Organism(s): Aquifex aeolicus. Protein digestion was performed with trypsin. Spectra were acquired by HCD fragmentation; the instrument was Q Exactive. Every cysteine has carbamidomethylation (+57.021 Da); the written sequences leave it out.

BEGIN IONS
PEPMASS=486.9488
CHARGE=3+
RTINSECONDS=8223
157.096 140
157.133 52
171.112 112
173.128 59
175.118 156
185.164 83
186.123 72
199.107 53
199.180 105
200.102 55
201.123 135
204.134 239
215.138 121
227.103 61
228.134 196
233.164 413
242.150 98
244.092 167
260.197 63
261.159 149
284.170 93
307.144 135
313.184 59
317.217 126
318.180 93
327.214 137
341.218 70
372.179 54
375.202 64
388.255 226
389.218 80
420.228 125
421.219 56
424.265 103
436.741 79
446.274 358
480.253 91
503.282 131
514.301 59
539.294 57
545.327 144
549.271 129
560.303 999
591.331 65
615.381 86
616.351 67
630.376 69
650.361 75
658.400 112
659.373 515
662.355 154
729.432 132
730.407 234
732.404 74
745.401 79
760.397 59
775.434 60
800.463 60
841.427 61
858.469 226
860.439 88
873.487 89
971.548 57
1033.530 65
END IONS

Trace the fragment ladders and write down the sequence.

The precursor's neutral mass is 1457.825 Da, given m/z 486.9488 and charge 3+.

The y-ion series, read from the C-terminus, with a start of 19.018 (water plus a proton):
y2 204.134: +185.116 = maybe G + K; order not shown
y3 317.217: +113.083 = L/I
y4 388.255: +71.038 = A
y5 503.282: +115.027 = D
y6 560.303: +57.021 = G
y7 659.373: +99.070 = V
y8 730.407: +71.034 = A
y? 858.469: +128.062 = maybe Q, or A + G; order not shown
y? 971.548: +113.079 = L/I
Between the last y ion and the whole peptide (MH+): 487.28 = an unresolved gap

b-ion ladder, read starting at the N-terminus, from a single proton (1.007):
b2 261.159: +260.152 = maybe F + L/I; order not shown
b3 318.180: +57.021 = G
b4 389.218: +71.038 = A
b? 658.400: +269.182 = maybe L/I + R; order not shown
b? 729.432: +71.032 = A
b? 800.463: +71.031 = A

Across the two ladders, b 389.218 to the complement of y 971.548: 99.07 = V
Across the two ladders, b 658.400 to the complement of y 858.469: 57.03 = G

Together the steps give [gap 260.152]GAVLGAAVGDAL[gap 185.116], with each open stretch written as its mass. L is written for L/I.

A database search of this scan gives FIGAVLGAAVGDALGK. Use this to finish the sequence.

260.152 = FI (calculated 260.152)
185.116 = GK (calculated 185.116)
Whole peptide: calculated 1457.824 Da, measured 1457.825.

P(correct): 0.99
What each peak is:
171.112: int(IG)
186.123: y2-H2O
200.102: int(GAA)
204.134: y2
233.164: a2
242.150: int(IGA)
244.092: int(GDA)
261.159: b2
313.184: int(LGAA)
317.217: y3
318.180: b3
341.218: int(IGAV)
388.255: y4
389.218: b4
421.219: y10-NH3++
503.282: y5
560.303: y6
591.331: y14-NH3++
658.400: b7
659.373: y7
729.432: b8
730.407: y8
800.463: b9
858.469: y10
971.548: y11
Looks chimeric with: GVASIEELLELCK (3+, m/z 487.59): b2 157.096, b3 228.134, y2 307.144, y3 420.228, y4 549.271, y5 662.355, y6 775.434